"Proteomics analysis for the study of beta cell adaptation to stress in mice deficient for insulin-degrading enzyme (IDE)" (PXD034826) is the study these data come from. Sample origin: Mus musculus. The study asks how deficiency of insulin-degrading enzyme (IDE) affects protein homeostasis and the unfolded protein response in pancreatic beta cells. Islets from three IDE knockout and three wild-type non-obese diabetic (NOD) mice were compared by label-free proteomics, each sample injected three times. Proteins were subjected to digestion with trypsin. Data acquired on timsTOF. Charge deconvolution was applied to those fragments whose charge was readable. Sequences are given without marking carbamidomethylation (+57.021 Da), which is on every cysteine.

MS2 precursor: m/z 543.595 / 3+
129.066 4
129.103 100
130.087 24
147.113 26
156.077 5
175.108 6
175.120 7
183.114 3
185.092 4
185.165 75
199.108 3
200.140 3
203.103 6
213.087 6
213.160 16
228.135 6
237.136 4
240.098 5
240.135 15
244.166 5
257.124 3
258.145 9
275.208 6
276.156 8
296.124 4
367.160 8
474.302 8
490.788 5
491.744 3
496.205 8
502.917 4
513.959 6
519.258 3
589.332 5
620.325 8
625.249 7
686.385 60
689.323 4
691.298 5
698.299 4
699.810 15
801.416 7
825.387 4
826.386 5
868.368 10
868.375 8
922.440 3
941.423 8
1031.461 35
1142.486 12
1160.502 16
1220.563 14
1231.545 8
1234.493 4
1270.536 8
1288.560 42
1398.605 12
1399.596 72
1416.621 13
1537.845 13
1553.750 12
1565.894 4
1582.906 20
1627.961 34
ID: LVQGAEGGCHSEKEK
Probability: 0.99
Could also be: nothing close
Modified residues: only the fixed ones
Formula: C66H109N21O25S
Monoisotopic mass: 1627.7624 Da
Backbone bonds with an ion: 8 of 14
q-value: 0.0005
Neutral mass: 1627.763 Da
Assignments: 147.113 is y1, 276.156 is y2, 620.325 is y5, 1031.461 is y9, 1160.502 is y10, 1231.545 is y11, 1288.560 is y12, 1416.621 is y13, 213.160 is b2, 129.103 is y1-H2O, 130.087 is y1-NH3, 258.145 is y2-H2O, 1142.486 is y10-H2O, 1398.605 is y13-H2O, 1399.596 is y13-NH3, 699.810 is y13-H2O^2+, 185.165 is a2, 129.066 is internal GA, 200.140 is internal VQ-CO, 228.135 is internal VQ, 257.124 is internal QGA